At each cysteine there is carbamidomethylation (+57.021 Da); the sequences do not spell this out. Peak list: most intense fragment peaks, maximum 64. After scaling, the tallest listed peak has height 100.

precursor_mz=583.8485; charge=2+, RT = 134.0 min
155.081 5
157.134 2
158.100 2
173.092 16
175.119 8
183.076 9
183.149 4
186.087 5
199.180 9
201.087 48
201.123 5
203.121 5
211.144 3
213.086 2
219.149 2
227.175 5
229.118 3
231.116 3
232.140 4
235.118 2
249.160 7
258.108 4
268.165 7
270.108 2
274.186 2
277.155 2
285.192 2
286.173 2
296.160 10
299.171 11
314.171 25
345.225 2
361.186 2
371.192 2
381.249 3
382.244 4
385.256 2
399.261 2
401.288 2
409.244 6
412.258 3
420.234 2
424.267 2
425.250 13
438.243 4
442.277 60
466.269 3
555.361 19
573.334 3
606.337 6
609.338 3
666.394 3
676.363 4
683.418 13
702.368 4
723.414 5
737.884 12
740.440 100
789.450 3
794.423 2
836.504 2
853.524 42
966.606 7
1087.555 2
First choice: EALLGQIPLGR (99%)
Modifications: none
Calculated mass: 1165.6819 Da
Backbone bonds with an ion: 9 of 10
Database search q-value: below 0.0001
Protein's organism: Pseudomonas aeruginosa
Precursor neutral mass: 1165.682 Da
Matched peaks: 173.09 a2, 175.12 y1, 183.08 b2-H2O, 183.15 internal IP-CO, 186.09 internal GQ, 199.18 internal LL-CO, 201.09 b2, 211.14 internal IP, 227.18 internal LL, 232.14 y2, 268.17 internal PLG, 286.17 a3, 296.16 b3-H2O, 299.17 internal LGQ, 314.17 b3, 345.23 y3, 381.25 internal IPLG, 409.24 b4-H2O, 412.26 internal LLGQ, 424.27 y4-H2O, 425.25 y4-NH3, 442.28 y4, 466.27 b5-H2O, 555.36 y5, 666.39 y6-NH3, 683.42 y6, 723.41 y7-NH3, 740.44 y7, 836.50 y8-NH3, 853.52 y8, 966.61 y9

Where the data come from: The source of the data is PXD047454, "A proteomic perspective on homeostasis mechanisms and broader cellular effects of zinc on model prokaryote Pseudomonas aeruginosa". The sample derives from Pseudomonas aeruginosa PAO1. Experimental condition: material: cells; medium: M9 minimal medium; time: 16 h (mid-log phase). Proteins were cut into peptides with trypsin. Acquisition was done on Q Exactive.